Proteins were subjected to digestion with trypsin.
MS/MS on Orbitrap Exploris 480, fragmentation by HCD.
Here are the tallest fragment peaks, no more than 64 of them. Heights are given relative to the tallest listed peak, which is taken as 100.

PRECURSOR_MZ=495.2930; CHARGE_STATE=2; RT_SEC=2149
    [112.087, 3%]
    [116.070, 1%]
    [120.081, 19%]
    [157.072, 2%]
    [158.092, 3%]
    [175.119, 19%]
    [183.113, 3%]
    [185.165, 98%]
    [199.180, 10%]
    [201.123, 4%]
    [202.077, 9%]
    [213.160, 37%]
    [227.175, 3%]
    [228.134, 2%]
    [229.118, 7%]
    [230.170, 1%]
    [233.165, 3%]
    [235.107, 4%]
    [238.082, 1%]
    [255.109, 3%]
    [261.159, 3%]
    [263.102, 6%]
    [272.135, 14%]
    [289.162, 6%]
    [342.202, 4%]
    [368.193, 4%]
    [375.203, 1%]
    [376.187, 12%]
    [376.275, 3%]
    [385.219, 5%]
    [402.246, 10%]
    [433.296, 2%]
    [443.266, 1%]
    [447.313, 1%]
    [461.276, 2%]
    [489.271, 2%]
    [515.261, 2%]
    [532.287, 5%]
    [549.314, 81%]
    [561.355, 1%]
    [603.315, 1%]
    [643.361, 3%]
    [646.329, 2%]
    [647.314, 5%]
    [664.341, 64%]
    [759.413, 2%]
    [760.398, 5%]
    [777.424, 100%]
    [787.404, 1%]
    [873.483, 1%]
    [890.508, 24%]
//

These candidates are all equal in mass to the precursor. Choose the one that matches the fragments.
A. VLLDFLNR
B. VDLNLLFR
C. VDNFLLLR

Answer: A
b and y ions matched: 8 for A, 2 for B and 2 for C.

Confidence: almost certain
Ions assigned: 777.424 is y6, 185.165 is a2, 549.314 is y4, 664.341 is y5, 213.160 is b2, 890.508 is y7, 120.081 is F immonium, 175.119 is y1, 272.135 is y2-NH3, 376.187 is int(LDF), 402.246 is y3, 199.180 is int(LL-CO), 229.118 is int(LD), 289.162 is y2, 263.102 is int(DF), 385.219 is y3-NH3, 532.287 is y4-NH3, 760.398 is y6-NH3, 647.314 is y5-NH3, 342.202 is int(LLD), 201.123 is int(LD-CO), 235.107 is int(DF-CO), 158.092 is y1-NH3, 233.165 is int(FL-CO), 112.087 is R-NH3 immonium, 227.175 is int(LL), 261.159 is int(FL), 228.134 is int(LN), 489.271 is int(LLDF), 759.413 is y6-H2O, 646.329 is y5-H2O, 375.203 is int(FLN), 873.483 is y7-NH3